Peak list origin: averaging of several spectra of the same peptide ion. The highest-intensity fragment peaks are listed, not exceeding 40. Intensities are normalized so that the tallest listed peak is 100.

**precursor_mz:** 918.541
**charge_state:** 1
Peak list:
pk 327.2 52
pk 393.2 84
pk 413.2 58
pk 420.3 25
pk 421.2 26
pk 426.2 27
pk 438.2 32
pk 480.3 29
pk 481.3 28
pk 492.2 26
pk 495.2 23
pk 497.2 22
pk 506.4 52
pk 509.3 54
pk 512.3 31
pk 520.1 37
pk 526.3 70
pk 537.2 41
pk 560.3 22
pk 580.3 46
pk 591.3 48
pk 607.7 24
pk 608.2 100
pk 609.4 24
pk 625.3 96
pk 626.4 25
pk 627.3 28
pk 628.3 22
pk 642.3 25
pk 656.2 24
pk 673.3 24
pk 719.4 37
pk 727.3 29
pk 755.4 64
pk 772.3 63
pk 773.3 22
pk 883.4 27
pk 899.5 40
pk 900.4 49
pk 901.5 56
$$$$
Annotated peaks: 393.2 (y3 +VFK), 506.4 (y4 +I), 719.4 (y6 +NV), 413.2 (b4), 526.3 (b5 +I), 625.3 (b6 +V), 772.3 (b7 +F), 900.4 (precursor-H2O), 901.5 (precursor-NH3), 626.4 (b6 iso1), 773.3 (b7 iso1)
Match: AQNVIVFK [confident]
Modifications: none; Theoretical neutral mass: 917.5335 Da; Bond coverage: 5 of 7; Organism: Escherichia coli

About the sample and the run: Sample from Escherichia coli. Peptide fragmentation: CID. Fragment m/z values are accurate only to about 0.5.